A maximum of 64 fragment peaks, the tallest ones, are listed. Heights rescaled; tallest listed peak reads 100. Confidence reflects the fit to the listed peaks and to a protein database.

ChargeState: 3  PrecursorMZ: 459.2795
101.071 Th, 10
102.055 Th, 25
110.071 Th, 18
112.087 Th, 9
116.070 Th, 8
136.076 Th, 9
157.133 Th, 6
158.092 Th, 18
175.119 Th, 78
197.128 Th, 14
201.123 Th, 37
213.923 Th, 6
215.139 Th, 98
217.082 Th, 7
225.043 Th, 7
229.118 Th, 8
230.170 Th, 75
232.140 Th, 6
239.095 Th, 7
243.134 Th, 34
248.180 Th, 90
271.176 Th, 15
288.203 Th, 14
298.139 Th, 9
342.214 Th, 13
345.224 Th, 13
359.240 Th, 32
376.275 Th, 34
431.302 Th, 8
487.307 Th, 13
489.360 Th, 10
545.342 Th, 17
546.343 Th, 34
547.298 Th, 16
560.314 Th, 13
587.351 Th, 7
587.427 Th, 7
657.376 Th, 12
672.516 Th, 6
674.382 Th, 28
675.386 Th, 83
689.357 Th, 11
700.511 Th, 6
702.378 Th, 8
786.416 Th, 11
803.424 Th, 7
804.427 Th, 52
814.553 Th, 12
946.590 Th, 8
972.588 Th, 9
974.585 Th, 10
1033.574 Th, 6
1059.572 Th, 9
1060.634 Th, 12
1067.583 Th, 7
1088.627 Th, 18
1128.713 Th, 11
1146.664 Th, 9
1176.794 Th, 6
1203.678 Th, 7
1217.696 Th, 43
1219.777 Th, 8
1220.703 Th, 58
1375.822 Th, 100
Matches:
1) [TMT6plex]-LK[TMT6plex]NC[Carbamidomethyl]NLR (confidence 0.90)
Elemental formula: C53[13C]8H108N16[15N]2O15S
Theoretical neutral mass: 1374.8171 Da
Share of listed intensity explained: 28%
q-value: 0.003
Protein match: BTB/POZ domain-containing protein KCTD9 (KCTD9, Q7L273)
Protein positions: 335-341
Organism: Homo sapiens
Interpreted peaks: 112.087 imm. R-NH3, 158.092 y1-NH3, 175.119 y1, 230.170 whole tag, 271.176 y2-NH3, 288.203 y2, 672.516 a2, 700.511 b2, 814.553 b3, 946.590 a4, 974.585 b4, 1033.574 y6, 1060.634 a5, 1088.627 b5, 1375.822 prec

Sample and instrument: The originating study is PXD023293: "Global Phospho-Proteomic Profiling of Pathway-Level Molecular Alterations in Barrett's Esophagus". This sample is of Homo sapiens origin. Experimental condition: material: esophageal biopsy; multiplexed: Barrett's esophagus, paired adjacent normal and non-Barrett's control biopsies. The digesting enzyme was trypsin. MS/MS acquired on Q Exactive HF-X. Charge deconvolution was applied to those fragments whose charge was readable.